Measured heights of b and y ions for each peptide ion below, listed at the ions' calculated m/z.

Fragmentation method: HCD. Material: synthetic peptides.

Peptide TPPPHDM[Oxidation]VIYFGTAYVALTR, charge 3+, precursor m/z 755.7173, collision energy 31
(175.119 m/z, 26) [y1]
(199.108 m/z, 29) [b2]
(276.167 m/z, 10) [y2]
(389.251 m/z, 19) [y3]
(396.671 m/z, 22) [b7^2+]
(446.205 m/z, 43) [b8^2+]
(460.288 m/z, 52) [y4]
(502.747 m/z, 11) [b9^2+]
(559.356 m/z, 40) [y5]
(584.279 m/z, 7) [b10^2+]
(722.420 m/z, 89) [y6]
(792.334 m/z, 14) [b7]
(793.457 m/z, 57) [y7]
(891.403 m/z, 45) [b8]
(894.504 m/z, 37) [y8]
(951.526 m/z, 100) [y9]
(1004.487 m/z, 41) [b9]
(1034.022 m/z, 9) [y18^2+]
(1098.594 m/z, 43) [y10]
(1167.550 m/z, 29) [b10]
(1261.658 m/z, 40) [y11]

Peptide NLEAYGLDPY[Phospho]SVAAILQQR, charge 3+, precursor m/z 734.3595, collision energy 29
(175.119 m/z, 14) [y1]
(228.134 m/z, 28) [b2]
(303.178 m/z, 7) [y2]
(357.177 m/z, 20) [b3]
(428.214 m/z, 16) [b4]
(431.236 m/z, 38) [y3]
(544.320 m/z, 71) [y4]
(591.277 m/z, 13) [b5]
(657.404 m/z, 36) [y5]
(663.334 m/z, 100) [y11^2+]
(728.441 m/z, 67) [y6]
(761.383 m/z, 15) [b7]
(799.478 m/z, 68) [y7]
(876.410 m/z, 22) [b8]
(985.579 m/z, 6) [y9]
(1303.524 m/z, 6) [b11]
(1325.661 m/z, 15) [y11]

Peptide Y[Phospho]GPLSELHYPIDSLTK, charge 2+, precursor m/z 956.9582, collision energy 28
(147.113 m/z, 19) [y1]
(248.160 m/z, 43) [y2]
(301.058 m/z, 3) [b2]
(361.245 m/z, 6) [y3]
(398.111 m/z, 16) [b3]
(448.277 m/z, 49) [y4]
(511.195 m/z, 5) [b4]
(563.304 m/z, 16) [y5]
(701.864 m/z, 15) [y12^2+]
(727.270 m/z, 6) [b6]
(773.440 m/z, 100) [y7]
(776.840 m/z, 5) [b13^2+]
(806.933 m/z, 23) [y14^2+]
(835.443 m/z, 5) [y15^2+]
(840.354 m/z, 11) [b7]
(883.905 m/z, 4) [b15^2+]
(936.504 m/z, 55) [y8]
(977.413 m/z, 41) [b8]
(1073.563 m/z, 41) [y9]
(1140.476 m/z, 57) [b9]
(1186.647 m/z, 25) [y10]
(1315.689 m/z, 13) [y11]
(1350.613 m/z, 13) [b11]
(1402.721 m/z, 21) [y12]
(1465.640 m/z, 21) [b12]
(1552.672 m/z, 4) [b13]

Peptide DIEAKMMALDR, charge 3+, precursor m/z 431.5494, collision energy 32
(175.119 m/z, 47) [y1]
(229.118 m/z, 19) [b2]
(290.146 m/z, 14) [y2]
(358.161 m/z, 5) [b3]
(403.230 m/z, 29) [y3]
(429.198 m/z, 4) [b4]
(432.725 m/z, 19) [y7^2+]
(468.244 m/z, 8) [y8^2+]
(474.267 m/z, 63) [y4]
(532.765 m/z, 9) [y9^2+]
(605.308 m/z, 92) [y5]
(688.333 m/z, 5) [b6]
(736.348 m/z, 100) [y6]
(864.443 m/z, 13) [y7]
(935.480 m/z, 1) [y8]

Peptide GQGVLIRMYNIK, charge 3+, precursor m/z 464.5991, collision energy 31
(147.113 m/z, 28) [y1]
(186.087 m/z, 25) [b2]
(243.109 m/z, 4) [b3]
(260.197 m/z, 11) [y2]
(374.240 m/z, 4) [y3]
(412.726 m/z, 7) [y6^2+]
(469.268 m/z, 20) [y7^2+]
(525.810 m/z, 48) [y8^2+]
(537.303 m/z, 3) [y4]
(575.344 m/z, 11) [y9^2+]
(603.855 m/z, 100) [y10^2+]
(668.344 m/z, 4) [y5]
(824.445 m/z, 6) [y6]
(937.529 m/z, 5) [y7]
(1050.613 m/z, 6) [y8]

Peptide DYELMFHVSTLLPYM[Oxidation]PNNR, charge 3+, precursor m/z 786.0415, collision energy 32
(175.119 m/z, 3) [y1]
(279.098 m/z, 10) [b2]
(324.150 m/z, 3) [y5^2+]
(405.682 m/z, 3) [y6^2+]
(454.208 m/z, 69) [y7^2+]
(500.258 m/z, 42) [y4]
(510.750 m/z, 7) [y8^2+]
(521.224 m/z, 7) [b4]
(647.293 m/z, 18) [y5]
(652.265 m/z, 3) [b5]
(810.356 m/z, 14) [y6]
(907.409 m/z, 100) [y7]
(936.392 m/z, 11) [b7]
(1020.493 m/z, 6) [y8]
(1035.460 m/z, 16) [b8]
(1122.492 m/z, 6) [b9]
(1223.540 m/z, 12) [b10]
(1336.624 m/z, 12) [b11]
(1449.708 m/z, 7) [b12]

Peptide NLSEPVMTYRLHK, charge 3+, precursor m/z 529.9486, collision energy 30
(147.113 m/z, 9) [y1]
(228.134 m/z, 21) [b2]
(284.172 m/z, 4) [y2]
(315.166 m/z, 3) [b3]
(444.209 m/z, 2) [b4]
(474.758 m/z, 5) [y7^2+]
(553.357 m/z, 1) [y4]
(572.818 m/z, 100) [y9^2+]
(637.340 m/z, 8) [y10^2+]
(680.856 m/z, 65) [y11^2+]
(716.420 m/z, 7) [y5]
(737.398 m/z, 4) [y12^2+]
(817.468 m/z, 15) [y6]
(948.508 m/z, 19) [y7]
(1047.577 m/z, 4) [y8]
(1144.630 m/z, 12) [y9]

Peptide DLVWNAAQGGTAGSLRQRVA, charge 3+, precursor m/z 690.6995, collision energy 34
(229.118 m/z, 48) [b2]
(328.187 m/z, 16) [b3]
(514.266 m/z, 5) [b4]
(558.318 m/z, 5) [y11^2+]
(586.828 m/z, 22) [y12^2+]
(628.309 m/z, 1) [b5]
(650.858 m/z, 28) [y13^2+]
(686.376 m/z, 53) [y14^2+]
(699.346 m/z, 2) [b6]
(721.895 m/z, 44) [y15^2+]
(778.916 m/z, 88) [y16^2+]
(863.437 m/z, 12) [b17^2+]
(871.956 m/z, 100) [y17^2+]
(921.490 m/z, 16) [y18^2+]

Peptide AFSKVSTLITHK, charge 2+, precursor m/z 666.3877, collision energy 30
(147.113 m/z, 36) [y1]
(219.113 m/z, 36) [b2]
(284.172 m/z, 36) [y2]
(306.145 m/z, 14) [b3]
(385.219 m/z, 43) [y3]
(434.240 m/z, 14) [b4]
(498.303 m/z, 21) [y4]
(513.819 m/z, 21) [y9^2+]
(533.308 m/z, 43) [b5]
(557.335 m/z, 57) [y10^2+]
(593.335 m/z, 14) [b11^2+]
(611.388 m/z, 14) [y5]
(630.869 m/z, 21) [y11^2+]
(712.435 m/z, 21) [y6]
(799.467 m/z, 100) [y7]
(898.536 m/z, 100) [y8]
(947.556 m/z, 14) [b9]
(1026.631 m/z, 14) [y9]
(1048.604 m/z, 7) [b10]
(1113.663 m/z, 36) [y10]

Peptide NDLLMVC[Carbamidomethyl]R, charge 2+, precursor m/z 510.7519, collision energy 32
(175.119 m/z, 9) [y1]
(230.077 m/z, 52) [b2]
(335.150 m/z, 10) [y2]
(343.161 m/z, 53) [b3]
(434.218 m/z, 27) [y3]
(456.245 m/z, 4) [b4]
(565.258 m/z, 100) [y4]
(678.343 m/z, 97) [y5]
(791.427 m/z, 41) [y6]
(906.454 m/z, 6) [y7]

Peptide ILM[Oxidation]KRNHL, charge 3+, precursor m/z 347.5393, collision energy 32
(132.102 m/z, 20) [y1]
(227.175 m/z, 7) [b2]
(269.161 m/z, 25) [y2]
(270.156 m/z, 4) [y4^2+]
(334.204 m/z, 16) [y5^2+]
(383.204 m/z, 11) [y3]
(407.721 m/z, 100) [y6^2+]
(455.258 m/z, 12) [b7^2+]
(464.263 m/z, 48) [y7^2+]
(539.305 m/z, 23) [y4]
(667.400 m/z, 88) [y5]
(814.435 m/z, 16) [y6]